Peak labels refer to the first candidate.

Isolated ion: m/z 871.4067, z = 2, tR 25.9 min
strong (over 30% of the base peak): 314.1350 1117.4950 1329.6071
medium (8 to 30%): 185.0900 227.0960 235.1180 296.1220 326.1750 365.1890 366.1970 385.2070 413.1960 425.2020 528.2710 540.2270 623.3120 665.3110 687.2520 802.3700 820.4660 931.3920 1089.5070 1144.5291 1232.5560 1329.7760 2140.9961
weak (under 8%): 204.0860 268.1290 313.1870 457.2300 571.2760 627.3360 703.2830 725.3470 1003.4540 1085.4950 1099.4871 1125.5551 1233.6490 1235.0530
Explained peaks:
540.2270  y5
703.2830  y6
802.3700  y7
931.3920  y8
1232.5560  y11
1329.6071  y12
665.3110  y12(2+)
185.0900  b2
314.1350  b3
413.1960  b4
296.1220  b3-18
385.2070  a4
235.1180  int HP
627.3360  int PSTLEV
Sequence: SPEVPSTLEVYSCHPP (confidence 99%)
Modifications: none | Error: -2.3 ppm | Matched intensity: 54% | Bonds covered: 8 of 15 | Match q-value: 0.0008 | Protein: Interleukin-21 receptor (IL21R, Q9HBE5) | Protein's organism: Homo sapiens | Residues whose order the peaks leave open: S1-P2, S6-L8, S12-P16

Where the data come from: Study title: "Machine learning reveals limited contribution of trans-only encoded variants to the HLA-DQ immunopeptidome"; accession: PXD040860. The specimen is from Homo sapiens. Protease treatment was omitted before the peptides were measured. MS instrument: TripleTOF 5600.